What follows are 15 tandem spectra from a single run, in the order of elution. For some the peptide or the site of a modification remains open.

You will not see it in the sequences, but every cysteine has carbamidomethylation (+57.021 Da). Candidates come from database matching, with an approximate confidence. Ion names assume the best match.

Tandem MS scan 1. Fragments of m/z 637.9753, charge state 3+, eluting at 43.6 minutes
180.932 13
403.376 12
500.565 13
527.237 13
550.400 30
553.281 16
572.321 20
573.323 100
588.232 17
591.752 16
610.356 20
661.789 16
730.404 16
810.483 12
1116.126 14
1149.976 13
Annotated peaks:
527.237	b8 2+
591.752	b9 2+
661.789	b11-H2O 2+
730.404	y7
Match: RKHEEDEEESAKPAEK, 0.60
Neutral mass: 1910.904 Da

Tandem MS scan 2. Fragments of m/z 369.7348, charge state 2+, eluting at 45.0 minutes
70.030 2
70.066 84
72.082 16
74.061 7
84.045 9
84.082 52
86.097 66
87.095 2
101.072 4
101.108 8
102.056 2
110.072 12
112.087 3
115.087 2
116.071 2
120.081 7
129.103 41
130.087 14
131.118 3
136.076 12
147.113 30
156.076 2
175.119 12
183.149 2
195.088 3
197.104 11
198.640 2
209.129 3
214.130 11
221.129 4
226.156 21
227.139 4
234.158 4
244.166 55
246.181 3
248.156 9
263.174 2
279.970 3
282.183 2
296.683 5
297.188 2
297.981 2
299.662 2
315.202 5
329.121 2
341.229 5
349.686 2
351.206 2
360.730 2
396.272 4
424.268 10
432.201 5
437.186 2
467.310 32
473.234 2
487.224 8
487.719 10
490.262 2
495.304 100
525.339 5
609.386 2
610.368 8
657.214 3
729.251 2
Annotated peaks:
70.066	imm. P
84.082	imm. K-NH3
86.097	imm. L/I
101.108	imm. K
112.087	imm. R-NH3
129.103	y1-H2O
130.087	y1-NH3
147.113	y1
197.104	b2-NH3
214.130	b2
226.156	y2-H2O
227.139	y2-NH3
244.166	y2
248.156	b5 2+
263.174	y5 2+
282.183	internal PLA
296.683	b6 2+
315.202	y3
360.730	parent-H2O 2+
396.272	a4
424.268	b4
467.310	a5
495.304	b5
525.339	y5
Match: GRPLAPK, 0.95
PTMs: none; Formula: C33H59N11O8; Calculated mass: 737.4548 Da; Neutral mass: 737.455 Da

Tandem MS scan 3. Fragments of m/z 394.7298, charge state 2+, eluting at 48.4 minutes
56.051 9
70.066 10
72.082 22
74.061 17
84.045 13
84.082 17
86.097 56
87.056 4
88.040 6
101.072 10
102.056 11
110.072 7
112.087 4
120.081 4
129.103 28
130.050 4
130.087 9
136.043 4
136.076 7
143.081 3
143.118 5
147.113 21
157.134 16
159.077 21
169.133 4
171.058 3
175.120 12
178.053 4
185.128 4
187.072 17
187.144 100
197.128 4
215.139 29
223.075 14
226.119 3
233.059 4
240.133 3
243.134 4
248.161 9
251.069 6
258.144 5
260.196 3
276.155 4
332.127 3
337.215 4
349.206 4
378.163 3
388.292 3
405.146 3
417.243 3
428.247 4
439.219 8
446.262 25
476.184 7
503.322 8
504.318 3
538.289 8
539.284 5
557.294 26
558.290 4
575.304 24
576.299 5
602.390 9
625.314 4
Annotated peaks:
72.082	imm. V
84.082	imm. K-NH3
86.097	imm. L/I
88.040	a1
129.103	y1-H2O
130.087	y1-NH3
147.113	y1
159.077	a2
187.072	b2
258.144	a3
260.196	y2
337.215	y6 2+
388.292	y3
503.322	y4
602.390	y5
625.314	b6-NH3
Match: DAVDKIK, 0.99
PTMs: none; Formula: C34H61N9O12; Calculated mass: 787.4440 Da; Neutral mass: 787.445 Da

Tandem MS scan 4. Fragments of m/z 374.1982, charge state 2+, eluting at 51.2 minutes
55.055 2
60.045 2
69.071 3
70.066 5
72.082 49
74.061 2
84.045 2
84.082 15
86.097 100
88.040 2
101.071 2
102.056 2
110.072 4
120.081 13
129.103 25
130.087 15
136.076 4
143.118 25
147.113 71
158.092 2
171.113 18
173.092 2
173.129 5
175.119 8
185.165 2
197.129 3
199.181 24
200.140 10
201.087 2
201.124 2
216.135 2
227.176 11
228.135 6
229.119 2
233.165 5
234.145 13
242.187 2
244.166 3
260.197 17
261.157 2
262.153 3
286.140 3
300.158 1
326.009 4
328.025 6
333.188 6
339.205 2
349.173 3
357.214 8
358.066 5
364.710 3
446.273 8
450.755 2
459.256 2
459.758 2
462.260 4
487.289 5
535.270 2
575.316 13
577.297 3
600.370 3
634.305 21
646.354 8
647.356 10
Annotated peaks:
60.045	imm. S
84.082	imm. K-NH3
86.097	imm. L/I
88.040	imm. D
129.103	y1-H2O
130.087	y1-NH3
143.118	a2
147.113	y1
171.113	b2
201.124	internal DI-CO
216.135	y2-H2O
229.119	internal DI
234.145	y2
286.140	b3
349.173	y3
462.260	y4
634.305	y6
Match: IGDIDSK, 0.99
PTMs: none; Formula: C31H54N8O13; Calculated mass: 746.3810 Da; Neutral mass: 746.382 Da
Likely co-fragmented peptide: VAELASR, charge 2, m/z 373.21; its peaks: y1 175.119, y2 262.153, b3 300.158, y3 333.188, y4 446.273, y5 575.316, y6 646.354

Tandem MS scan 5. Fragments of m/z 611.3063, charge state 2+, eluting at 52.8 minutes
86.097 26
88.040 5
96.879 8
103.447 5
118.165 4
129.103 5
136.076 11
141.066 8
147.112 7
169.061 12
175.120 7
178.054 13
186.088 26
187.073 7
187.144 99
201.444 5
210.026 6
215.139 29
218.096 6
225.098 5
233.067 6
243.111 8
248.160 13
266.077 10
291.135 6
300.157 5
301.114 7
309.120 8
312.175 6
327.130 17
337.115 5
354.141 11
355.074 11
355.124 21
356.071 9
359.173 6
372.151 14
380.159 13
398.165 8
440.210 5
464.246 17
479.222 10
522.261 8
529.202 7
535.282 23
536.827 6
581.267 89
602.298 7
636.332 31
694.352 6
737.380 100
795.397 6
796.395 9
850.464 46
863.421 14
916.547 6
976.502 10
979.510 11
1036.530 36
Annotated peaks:
86.097	imm. L/I
169.061	b2-NH3
175.120	y1
186.088	b2
187.073	internal GE
187.144	internal IT-CO
215.139	internal IT
225.098	b3-H2O
243.111	b3
300.157	internal GEI
301.114	internal NGE
354.141	b4-H2O
355.124	b4-NH3
372.151	b4
464.246	y4
535.282	y5
602.298	parent-H2O 2+
636.332	y6
737.380	y7
850.464	y8
979.510	y9
1036.530	y10
Match: ANGEITTASTTR, 0.99
PTMs: none; Formula: C48H84N16O21; Calculated mass: 1220.5997 Da; Neutral mass: 1220.598 Da

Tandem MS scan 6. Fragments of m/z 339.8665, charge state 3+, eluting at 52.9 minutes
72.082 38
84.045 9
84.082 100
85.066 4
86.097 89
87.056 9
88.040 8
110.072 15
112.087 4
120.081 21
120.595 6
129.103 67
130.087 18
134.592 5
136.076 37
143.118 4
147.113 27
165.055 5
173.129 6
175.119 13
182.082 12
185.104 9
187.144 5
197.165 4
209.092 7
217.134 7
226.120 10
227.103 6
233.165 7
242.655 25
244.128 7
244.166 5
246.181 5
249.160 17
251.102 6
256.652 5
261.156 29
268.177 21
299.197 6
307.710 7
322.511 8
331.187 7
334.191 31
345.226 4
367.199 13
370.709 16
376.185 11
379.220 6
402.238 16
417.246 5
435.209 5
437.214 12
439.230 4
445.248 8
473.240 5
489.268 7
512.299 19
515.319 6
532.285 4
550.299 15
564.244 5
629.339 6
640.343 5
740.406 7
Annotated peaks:
84.082	imm. K-NH3
86.097	imm. L/I
87.056	imm. N
88.040	imm. D
112.087	imm. R-NH3
120.081	imm. F
129.103	y1-H2O
130.087	y1-NH3
134.592	b2-NH3 2+
147.113	y1
244.128	y2-NH3
256.652	b4-NH3 2+
261.156	y2
268.177	b2-NH3
334.191	parent-NH3 3+
367.199	y6 2+
370.709	b6-NH3 2+
376.185	y3
379.220	b6 2+
445.248	y7 2+
473.240	internal PFLD
489.268	y4
512.299	b4-NH3
740.406	b6-NH3
Match: KRPFLDNK, 0.99
PTMs: none; Formula: C46H76N14O12; Calculated mass: 1016.5767 Da; Neutral mass: 1016.578 Da

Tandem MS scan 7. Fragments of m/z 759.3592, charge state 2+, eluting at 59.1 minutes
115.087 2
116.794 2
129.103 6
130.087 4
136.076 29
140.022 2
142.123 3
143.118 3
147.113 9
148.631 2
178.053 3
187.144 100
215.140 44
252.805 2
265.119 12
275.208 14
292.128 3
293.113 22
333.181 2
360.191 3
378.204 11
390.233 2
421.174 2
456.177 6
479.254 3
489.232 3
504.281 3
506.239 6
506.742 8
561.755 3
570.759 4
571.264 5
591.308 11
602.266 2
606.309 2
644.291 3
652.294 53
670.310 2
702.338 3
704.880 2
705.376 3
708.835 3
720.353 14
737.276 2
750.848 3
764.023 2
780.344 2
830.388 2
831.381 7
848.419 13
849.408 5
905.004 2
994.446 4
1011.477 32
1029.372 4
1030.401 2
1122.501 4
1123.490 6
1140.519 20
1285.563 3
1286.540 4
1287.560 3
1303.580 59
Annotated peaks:
129.103	y1-H2O
130.087	y1-NH3
136.076	imm. Y
147.113	y1
187.144	a2
215.140	b2
265.119	internal YE-CO
275.208	y2
292.128	internal YQ
293.113	internal YE
360.191	b3-H2O
378.204	b3
390.233	y3
421.174	internal EYQ
456.177	internal YEY
489.232	b4-H2O
504.281	y4
506.239	y8 2+
561.755	y9-H2O 2+
570.759	y9 2+
571.264	y9 2+ isotope
591.308	y5
652.294	y10 2+
670.310	b5
702.338	y6-H2O
708.835	y11 2+
720.353	y6
750.848	parent-NH3 2+
831.381	y7-NH3
848.419	y7
994.446	y8-NH3
1011.477	y8
1122.501	y9-H2O
1123.490	y9-NH3
1140.519	y9
1285.563	y10-H2O
1286.540	y10-NH3
1303.580	y10
Match: TIYEYQESNDKK, 0.99
PTMs: none; Formula: C66H100N16O25; Calculated mass: 1516.7046 Da; Neutral mass: 1516.704 Da

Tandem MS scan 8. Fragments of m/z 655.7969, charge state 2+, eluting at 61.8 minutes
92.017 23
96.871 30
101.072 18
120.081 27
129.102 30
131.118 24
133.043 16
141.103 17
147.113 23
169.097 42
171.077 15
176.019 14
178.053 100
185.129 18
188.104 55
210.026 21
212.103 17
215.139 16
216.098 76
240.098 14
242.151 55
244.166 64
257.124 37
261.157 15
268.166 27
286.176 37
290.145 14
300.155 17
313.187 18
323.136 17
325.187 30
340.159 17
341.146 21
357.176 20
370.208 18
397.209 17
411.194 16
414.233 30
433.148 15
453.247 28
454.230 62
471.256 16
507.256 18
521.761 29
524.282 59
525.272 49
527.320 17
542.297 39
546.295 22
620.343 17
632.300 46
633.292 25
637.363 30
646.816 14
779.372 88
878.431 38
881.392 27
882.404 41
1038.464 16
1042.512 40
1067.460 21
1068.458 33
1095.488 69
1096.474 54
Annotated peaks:
120.081	imm. F
129.102	y1-H2O
133.043	imm. C(cam)
147.113	y1
188.104	a2
216.098	b2
261.157	y2
433.148	b4
632.300	y6
779.372	y7
878.431	y8
1038.464	y9
1095.488	y10
Match: NTGCVFANDANK, 0.99
PTMs: only the fixed ones; Formula: C53H83N17O20S; Calculated mass: 1309.5721 Da; Neutral mass: 1309.579 Da

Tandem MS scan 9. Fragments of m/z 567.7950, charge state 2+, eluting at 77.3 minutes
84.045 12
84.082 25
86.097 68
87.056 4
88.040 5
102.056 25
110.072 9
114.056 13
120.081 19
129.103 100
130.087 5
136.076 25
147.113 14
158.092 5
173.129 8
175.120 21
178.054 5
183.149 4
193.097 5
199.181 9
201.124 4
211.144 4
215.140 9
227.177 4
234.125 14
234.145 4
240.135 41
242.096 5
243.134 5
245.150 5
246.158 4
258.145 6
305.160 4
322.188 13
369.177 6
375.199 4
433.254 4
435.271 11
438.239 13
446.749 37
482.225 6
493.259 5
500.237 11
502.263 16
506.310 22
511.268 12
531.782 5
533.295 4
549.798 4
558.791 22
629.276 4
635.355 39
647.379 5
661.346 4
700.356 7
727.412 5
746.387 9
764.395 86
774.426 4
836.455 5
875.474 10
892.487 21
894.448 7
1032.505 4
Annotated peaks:
84.045	imm. E-H2O
84.082	imm. K-NH3
86.097	imm. L/I
102.056	imm. E
114.056	b1
120.081	imm. F
158.092	y1-NH3
175.120	y1
240.135	internal EK-H2O
258.145	internal EK
305.160	y2-NH3
322.188	y2
435.271	y3
438.239	y7-NH3 2+
446.749	y7 2+
482.225	b4-H2O
500.237	b4
502.263	y8-H2O 2+
506.310	y4
511.268	y8 2+
558.791	parent-H2O 2+
629.276	b5
635.355	y5
746.387	y6-H2O
764.395	y6
875.474	y7-NH3
892.487	y7
Match: (ac)-AEKEEAIFR, 0.99
PTMs: acetylation on the N-terminus; Formula: C50H79N13O17; Calculated mass: 1133.5717 Da; Neutral mass: 1133.575 Da

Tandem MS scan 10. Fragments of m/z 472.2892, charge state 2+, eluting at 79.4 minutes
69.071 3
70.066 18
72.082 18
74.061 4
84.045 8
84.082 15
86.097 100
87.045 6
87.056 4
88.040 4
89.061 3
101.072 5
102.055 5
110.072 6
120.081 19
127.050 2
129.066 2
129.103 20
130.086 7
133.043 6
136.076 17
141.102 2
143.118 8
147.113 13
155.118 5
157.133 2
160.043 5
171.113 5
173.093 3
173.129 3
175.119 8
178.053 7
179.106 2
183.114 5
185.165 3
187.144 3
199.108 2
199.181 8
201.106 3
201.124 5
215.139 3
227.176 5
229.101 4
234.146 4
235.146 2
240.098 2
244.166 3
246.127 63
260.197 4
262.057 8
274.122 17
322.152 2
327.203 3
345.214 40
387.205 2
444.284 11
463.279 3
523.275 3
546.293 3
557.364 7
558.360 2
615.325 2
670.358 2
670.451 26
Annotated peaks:
70.066	imm. P
72.082	imm. V
74.061	imm. T
84.082	imm. K-NH3
86.097	imm. L/I
129.103	y1-H2O
130.086	y1-NH3
133.043	a1
147.113	y1
171.113	internal PT-CO
199.108	internal PT
199.181	internal II-CO
227.176	internal II
246.127	a2
274.122	b2
327.203	y3-H2O
345.214	y3
387.205	b3
444.284	y4
463.279	parent-H2O 2+
557.364	y5
670.451	y6
Match: CIIIVPTK, 0.98
PTMs: only the fixed ones; Formula: C43H78N10O11S; Calculated mass: 942.5572 Da; Neutral mass: 942.564 Da

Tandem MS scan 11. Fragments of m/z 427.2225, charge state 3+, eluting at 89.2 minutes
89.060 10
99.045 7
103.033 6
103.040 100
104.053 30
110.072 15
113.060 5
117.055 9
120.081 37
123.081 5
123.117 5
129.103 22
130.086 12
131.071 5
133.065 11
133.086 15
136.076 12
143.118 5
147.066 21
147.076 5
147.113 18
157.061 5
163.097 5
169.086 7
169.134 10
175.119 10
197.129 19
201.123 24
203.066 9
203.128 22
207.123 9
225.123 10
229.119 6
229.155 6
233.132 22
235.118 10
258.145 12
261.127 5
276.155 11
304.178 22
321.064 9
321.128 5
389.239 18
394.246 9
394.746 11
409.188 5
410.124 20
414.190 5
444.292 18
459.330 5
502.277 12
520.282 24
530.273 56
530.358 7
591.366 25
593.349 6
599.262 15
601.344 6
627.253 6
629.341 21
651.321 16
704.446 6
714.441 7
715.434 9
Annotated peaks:
104.053	imm. M
120.081	imm. F
129.103	y1-H2O
130.086	y1-NH3
147.113	y1
258.145	y2-H2O
276.155	y2
304.178	b2
389.239	y3
502.277	a4
520.282	y4
530.273	b4
601.344	a5
629.341	b5
651.321	y5
Match: RFPEVMMLEK, 0.99
PTMs: none; Formula: C57H94N14O15S2; Calculated mass: 1278.6465 Da; Neutral mass: 1278.646 Da

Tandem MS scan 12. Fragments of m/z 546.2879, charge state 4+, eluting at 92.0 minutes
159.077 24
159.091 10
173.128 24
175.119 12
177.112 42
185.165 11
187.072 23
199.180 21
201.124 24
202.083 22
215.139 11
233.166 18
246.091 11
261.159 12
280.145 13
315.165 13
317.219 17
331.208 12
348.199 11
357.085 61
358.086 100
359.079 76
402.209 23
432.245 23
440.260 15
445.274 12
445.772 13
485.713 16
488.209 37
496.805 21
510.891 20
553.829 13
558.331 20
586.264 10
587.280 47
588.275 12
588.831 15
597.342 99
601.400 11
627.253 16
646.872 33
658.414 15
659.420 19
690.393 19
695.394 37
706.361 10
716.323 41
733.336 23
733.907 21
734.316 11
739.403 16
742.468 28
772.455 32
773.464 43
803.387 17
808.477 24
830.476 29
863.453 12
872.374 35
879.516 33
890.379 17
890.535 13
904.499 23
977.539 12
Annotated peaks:
175.119	y1
315.165	internal SNL
331.208	y3
348.199	y6 2+
440.260	y8 2+
488.209	b4
496.805	y9 2+
553.829	y10 2+
558.331	y5
587.280	b5
588.831	y11-NH3 2+
597.342	y11 2+
646.872	y12 2+
690.393	y13 2+
695.394	y6
716.323	b6
733.907	y14 2+
808.477	y7
872.374	b8-H2O
879.516	y8
890.379	b8
Match: SREDVESSVSNLALHNLVGR, 0.99
PTMs: none; Formula: C90H152N30O33; Calculated mass: 2181.1138 Da; Neutral mass: 2181.122 Da

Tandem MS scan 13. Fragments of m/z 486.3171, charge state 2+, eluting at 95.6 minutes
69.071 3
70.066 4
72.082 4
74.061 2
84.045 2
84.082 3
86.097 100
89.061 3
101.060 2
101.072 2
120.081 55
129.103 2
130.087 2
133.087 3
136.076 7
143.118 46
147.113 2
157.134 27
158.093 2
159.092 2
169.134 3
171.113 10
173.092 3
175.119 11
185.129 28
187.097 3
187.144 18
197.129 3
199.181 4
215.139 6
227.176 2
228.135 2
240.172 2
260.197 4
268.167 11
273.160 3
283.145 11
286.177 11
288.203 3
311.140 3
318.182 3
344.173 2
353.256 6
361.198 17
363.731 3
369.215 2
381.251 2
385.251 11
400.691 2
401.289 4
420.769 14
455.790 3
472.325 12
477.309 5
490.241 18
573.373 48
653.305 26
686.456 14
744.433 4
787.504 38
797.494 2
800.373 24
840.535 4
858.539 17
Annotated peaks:
74.061	imm. T
86.097	imm. L/I
157.134	a2
158.093	y1-NH3
173.092	internal AT
175.119	y1
185.129	b2
187.144	internal TI-CO
197.129	internal TI-H2O
199.181	internal LL-CO
215.139	internal TI
227.176	internal LL
268.167	b3-H2O
286.177	b3
288.203	y2
381.251	b4-H2O
385.251	y7-H2O 2+
401.289	y3
420.769	y8-H2O 2+
472.325	y4
477.309	parent-H2O 2+
573.373	y5
686.456	y6
787.504	y7
840.535	y8-H2O
858.539	y8
Match: IATITALLR, 0.99
PTMs: none; Formula: C44H82N12O12; Calculated mass: 970.6175 Da; Neutral mass: 970.620 Da

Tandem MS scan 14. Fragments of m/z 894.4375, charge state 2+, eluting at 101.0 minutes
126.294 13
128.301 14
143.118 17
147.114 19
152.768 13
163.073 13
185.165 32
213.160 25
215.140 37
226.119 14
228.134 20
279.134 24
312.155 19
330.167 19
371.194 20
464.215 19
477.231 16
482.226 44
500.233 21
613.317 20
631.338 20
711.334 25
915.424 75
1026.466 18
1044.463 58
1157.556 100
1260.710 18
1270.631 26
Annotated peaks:
147.114	y1
215.140	a2
312.155	b3-H2O
330.167	b3
477.231	y4
500.233	b5-H2O
613.317	b6-H2O
631.338	b6
711.334	y6
915.424	y8
1026.466	y9-H2O
1044.463	y9
1157.556	y10
1270.631	y11
Match: ELSSTIIEGFSFENSK, 0.99
PTMs: none; Formula: C79H122N18O29; Calculated mass: 1786.8625 Da; Neutral mass: 1786.860 Da

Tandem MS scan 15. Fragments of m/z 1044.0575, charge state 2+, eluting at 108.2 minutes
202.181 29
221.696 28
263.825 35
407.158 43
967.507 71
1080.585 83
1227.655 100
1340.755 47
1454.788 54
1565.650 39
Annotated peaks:
407.158	internal YQD
967.507	y8
1080.585	y9
1227.655	y10
1340.755	y11
1454.788	y12
Match: LYQDLNLFLNVM(ox)GLVYR, 0.90
PTMs: oxidation on M12; Formula: C97H151N23O26S; Calculated mass: 2086.0921 Da; Neutral mass: 2086.100 Da

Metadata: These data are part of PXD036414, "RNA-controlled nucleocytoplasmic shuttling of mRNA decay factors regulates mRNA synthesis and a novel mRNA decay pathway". The analysed material came from Saccharomyces cerevisiae. The study asks how nucleocytoplasmic shuttling of the yeast mRNA decay factor Xrn1, imported by the karyopherin Kap120 through two nuclear localization sequences, controls mRNA synthesis and decay. Proteomics runs profile the interactome of FLAG-tagged Xrn1 purified from yeast. Sample conditions: treatment: anti-FLAG pull-down (bait Xrn1-FLAG); extract: SDS-PAGE in-gel tryptic digest. The enzyme used for digestion was trypsin. Setup: Q Exactive, HCD.